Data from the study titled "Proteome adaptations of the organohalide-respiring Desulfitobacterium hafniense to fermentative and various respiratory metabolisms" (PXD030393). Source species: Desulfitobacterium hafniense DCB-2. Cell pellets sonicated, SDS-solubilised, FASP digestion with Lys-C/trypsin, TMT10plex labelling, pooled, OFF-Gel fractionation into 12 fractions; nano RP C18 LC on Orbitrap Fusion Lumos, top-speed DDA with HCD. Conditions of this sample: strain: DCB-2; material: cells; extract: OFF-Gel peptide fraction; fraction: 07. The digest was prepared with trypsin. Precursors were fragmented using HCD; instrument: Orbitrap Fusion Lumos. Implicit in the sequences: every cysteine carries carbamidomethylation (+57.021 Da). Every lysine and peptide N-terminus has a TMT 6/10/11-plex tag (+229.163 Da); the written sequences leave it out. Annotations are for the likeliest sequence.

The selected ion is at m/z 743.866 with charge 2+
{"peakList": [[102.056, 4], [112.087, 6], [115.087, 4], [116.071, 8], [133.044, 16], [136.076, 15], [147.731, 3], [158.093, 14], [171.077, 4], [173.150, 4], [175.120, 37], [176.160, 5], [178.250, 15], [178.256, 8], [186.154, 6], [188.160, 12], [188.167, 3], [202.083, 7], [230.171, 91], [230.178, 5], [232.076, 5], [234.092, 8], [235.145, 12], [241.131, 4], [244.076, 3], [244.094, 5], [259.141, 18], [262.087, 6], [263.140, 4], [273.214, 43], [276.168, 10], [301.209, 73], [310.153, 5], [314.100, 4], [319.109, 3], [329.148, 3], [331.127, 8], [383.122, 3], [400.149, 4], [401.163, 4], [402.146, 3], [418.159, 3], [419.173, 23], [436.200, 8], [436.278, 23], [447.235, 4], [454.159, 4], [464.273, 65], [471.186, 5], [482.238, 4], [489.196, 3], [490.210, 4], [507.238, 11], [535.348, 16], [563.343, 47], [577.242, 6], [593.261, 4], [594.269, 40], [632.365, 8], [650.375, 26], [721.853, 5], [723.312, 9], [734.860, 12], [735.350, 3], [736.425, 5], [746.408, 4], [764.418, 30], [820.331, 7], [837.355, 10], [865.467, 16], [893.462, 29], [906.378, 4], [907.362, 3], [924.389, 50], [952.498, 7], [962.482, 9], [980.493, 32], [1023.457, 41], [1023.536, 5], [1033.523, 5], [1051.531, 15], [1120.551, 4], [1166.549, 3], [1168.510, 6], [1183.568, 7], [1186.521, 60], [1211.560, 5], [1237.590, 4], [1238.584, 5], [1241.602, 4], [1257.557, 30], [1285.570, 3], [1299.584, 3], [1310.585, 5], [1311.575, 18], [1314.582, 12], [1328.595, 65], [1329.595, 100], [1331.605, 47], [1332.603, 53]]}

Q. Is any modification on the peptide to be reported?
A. Negative.

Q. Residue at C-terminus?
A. R, arginine.

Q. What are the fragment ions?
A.
y1 +R: 175.120
y2 +T: 276.168
y3 +C: 436.200
y4 +A: 507.238
y5 +S: 594.269
y6 +E: 723.312
y7 +N: 837.355
y8 +S: 924.389
y9 +V: 1023.457
y10 +Y: 1186.521
b1 +A: 301.209
b2 +Y: 464.273
b3 +V: 563.343
b4 +S: 650.375
b5 +N: 764.418
b6 +E: 893.462
b7 +S: 980.493
b8 +A: 1051.531
b9 +C: 1211.560
y1-NH3: 158.093
y2-NH3: 259.141
y4-NH3: 490.210
y5-NH3: 577.242
y7-NH3: 820.331
y8-H2O: 906.378
y8-NH3: 907.362
y10-H2O: 1168.510
b4-H2O: 632.365
b5-H2O: 746.408
b7-H2O: 962.482
b8-H2O: 1033.523
a1: 273.214
a2: 436.278
a3: 535.348
a5: 736.425
a6: 865.467
a7: 952.498
a8: 1023.536
a9: 1183.568
precursor-H2O 2+: 734.860
precursor-NH3 2+: 735.350
SN internal: 202.083
AC internal: 232.076
CT-CO internal: 234.092
YV-CO internal: 235.145
CT-H2O internal: 244.076
NE internal: 244.094
CT internal: 262.087
YV internal: 263.140
SAC internal: 319.109
SNE internal: 331.127
SNES internal: 418.159
imm. E: 102.056
imm. R-NH3: 112.087
imm. C(cam): 133.044
imm. Y: 136.076
intact tag: 230.171

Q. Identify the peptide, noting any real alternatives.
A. AYVSNESACTR, probability 99%

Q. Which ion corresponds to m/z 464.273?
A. m/z 464.273 corresponds to b2, i.e. the first 2 residues (AY), charge 1+.